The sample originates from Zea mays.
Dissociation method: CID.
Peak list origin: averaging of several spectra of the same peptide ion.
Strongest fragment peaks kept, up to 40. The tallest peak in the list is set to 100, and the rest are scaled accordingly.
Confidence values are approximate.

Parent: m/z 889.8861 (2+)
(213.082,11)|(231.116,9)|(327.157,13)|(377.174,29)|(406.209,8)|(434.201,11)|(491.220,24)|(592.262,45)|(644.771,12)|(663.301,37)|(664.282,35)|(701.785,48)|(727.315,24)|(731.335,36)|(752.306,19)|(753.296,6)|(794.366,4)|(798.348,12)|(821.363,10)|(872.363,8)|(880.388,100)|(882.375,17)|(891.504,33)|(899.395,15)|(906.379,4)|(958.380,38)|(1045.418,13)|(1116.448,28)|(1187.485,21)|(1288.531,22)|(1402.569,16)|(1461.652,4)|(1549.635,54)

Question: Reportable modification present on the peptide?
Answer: Yes, this peptide carries carbamidomethylation on C10.

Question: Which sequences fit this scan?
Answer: AGPTPSSEAC[Carbamidomethyl]SAATGGFPN - confident

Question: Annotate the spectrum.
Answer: 213.082 (y2-NH3), 327.157 (b4), 377.174 (y3), 406.209 (b5-H2O), 434.201 (y4), 491.220 (y5), 592.262 (y6), 663.301 (y7), 727.315 (b8), 798.348 (b9), 821.363 (y9), 958.380 (b10), 1045.418 (b11), 1116.448 (b12), 1187.485 (b13), 1288.531 (b14), 1402.569 (b16), 1549.635 (b17)

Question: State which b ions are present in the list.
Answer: b4, b8, b9, b10, b11, b12, b13, b14, b16 and b17.

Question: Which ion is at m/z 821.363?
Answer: The peak at m/z 821.363 comes from y9, that is, the last 9 residues (SAATGGFPN), charge 1+.

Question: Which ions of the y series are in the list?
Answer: y3, y4, y5, y6, y7 and y9.